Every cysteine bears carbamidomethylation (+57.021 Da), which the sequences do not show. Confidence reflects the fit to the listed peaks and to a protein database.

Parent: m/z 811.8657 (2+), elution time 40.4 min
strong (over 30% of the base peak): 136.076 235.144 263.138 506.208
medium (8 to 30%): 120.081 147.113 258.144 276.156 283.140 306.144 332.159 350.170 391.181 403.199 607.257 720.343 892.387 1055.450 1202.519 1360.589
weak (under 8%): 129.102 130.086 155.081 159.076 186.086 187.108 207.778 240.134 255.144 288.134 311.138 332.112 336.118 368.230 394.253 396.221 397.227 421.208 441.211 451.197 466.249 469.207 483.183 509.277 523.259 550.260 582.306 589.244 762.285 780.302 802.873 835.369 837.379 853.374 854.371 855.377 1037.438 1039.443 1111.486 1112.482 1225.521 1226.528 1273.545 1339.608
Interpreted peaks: 235.14 = a2, 136.08 = immonium Y, 263.14 = b2, 506.21 = y4, 892.39 = y8, 120.08 = immonium F, 1055.45 = y9, 607.26 = y5, 1360.59 = y12, 391.18 = y3, 306.14 = SAF internal, 332.16 = b3-H2O, 147.11 = y1, 276.16 = y2, 720.34 = y6, 1202.52 = y10, 350.17 = b3, 258.14 = y2-H2O, 403.20 = b4-H2O, 129.10 = y1-H2O, 835.37 = y7, 130.09 = y1-NH3, 159.08 = SA internal, 336.12 = YGD internal, 469.21 = SAFY internal, 421.21 = b4, 311.14 = FY internal, 483.18 = FYGD internal, 288.13 = SAF-H2O internal, 589.24 = y5-H2O, 187.11 = VS internal, 550.26 = b5-H2O, 1037.44 = y9-H2O
Rank 1: YVSAFYGDLTN[Deamidated]DEK (high)
PTMs: deamidation on N11; Formula: C73H103N15O27; Calculated mass: 1621.7148 Da; Error: +1.3 ppm; Intensity explained: 81%; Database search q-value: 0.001; Neutral mass: 1621.717 Da; Residues the ladder does not order: Y1-V2

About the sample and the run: Digestion of the proteins employed trypsin. Fragment spectra were generated by HCD and measured on Q Exactive.